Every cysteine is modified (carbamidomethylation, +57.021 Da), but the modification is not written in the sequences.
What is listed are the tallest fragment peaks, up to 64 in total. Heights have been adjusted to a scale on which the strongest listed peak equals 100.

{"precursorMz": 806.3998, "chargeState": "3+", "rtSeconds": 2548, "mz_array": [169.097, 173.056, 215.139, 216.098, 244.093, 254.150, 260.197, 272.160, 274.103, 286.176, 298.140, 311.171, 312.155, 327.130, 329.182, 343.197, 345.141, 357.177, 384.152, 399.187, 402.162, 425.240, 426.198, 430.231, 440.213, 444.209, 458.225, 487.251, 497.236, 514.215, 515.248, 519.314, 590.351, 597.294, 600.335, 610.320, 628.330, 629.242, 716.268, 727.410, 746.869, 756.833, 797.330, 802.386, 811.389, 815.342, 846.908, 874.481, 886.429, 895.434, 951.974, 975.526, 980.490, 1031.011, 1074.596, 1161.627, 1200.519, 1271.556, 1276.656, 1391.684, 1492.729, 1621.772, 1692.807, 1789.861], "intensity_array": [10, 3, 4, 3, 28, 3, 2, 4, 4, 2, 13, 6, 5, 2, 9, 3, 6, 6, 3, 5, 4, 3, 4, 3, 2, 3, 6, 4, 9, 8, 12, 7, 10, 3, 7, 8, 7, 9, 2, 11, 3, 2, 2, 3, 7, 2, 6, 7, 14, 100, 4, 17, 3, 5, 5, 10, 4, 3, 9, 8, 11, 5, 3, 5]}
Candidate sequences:
* GDAITGIPAETDDSVTFHAGTTLK [secure, 99%]
PTMs: none | Elemental formula: C104H165N27O39 | Calculated monoisotopic mass: 2416.1758 Da | Share of listed intensity explained: 88% | Bond coverage: 19 of 23 | Taxon: Cupriavidus necator | Residues whose order the peaks leave open: G1-D2, G20-T22, L23-K24
Matched peaks: {"169.097": "internal-PA", "173.056": "b2", "215.139": "internal-IT", "216.098": "a3", "244.093": "b3", "254.150": "internal-ITG-H2O", "260.197": "y2", "272.160": "internal-ITG", "286.176": "internal-AIT", "298.140": "internal-PAE", "329.182": "a4", "343.197": "internal-AITG", "357.177": "b4", "399.187": "internal-PAET", "430.231": "a5", "440.213": "b5-H2O", "458.225": "b5", "487.251": "a6", "497.236": "b6-H2O", "514.215": "internal-PAETD", "515.248": "b6", "519.314": "y5", "590.351": "y6", "600.335": "a7", "610.320": "b7-H2O", "628.330": "b7", "629.242": "internal-PAETDD", "727.410": "y7", "746.869": "y14²⁺", "802.386": "y15-H2O²⁺", "811.389": "y15²⁺", "846.908": "y16²⁺", "874.481": "y8", "886.429": "y17-H2O²⁺", "895.434": "y17²⁺", "951.974": "y18²⁺", "975.526": "y9", "980.490": "y19²⁺", "1031.011": "y20²⁺", "1074.596": "y10", "1161.627": "y11", "1276.656": "y12", "1391.684": "y13", "1492.729": "y14", "1621.772": "y15", "1692.807": "y16", "1789.861": "y17"}

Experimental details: The sample material stems from Cupriavidus necator H16. Sample conditions: strain: H16 (DSM 428); genome: GCA_000009285.2; material: whole cells; setting: chemostat steady state; medium: minimal medium, ammonium limitation (fructose carbon source); dilution rate: 0.25 per hour. Digestion of the proteins employed trypsin. Instrument used: Q Exactive HF. Fragmentation used: HCD.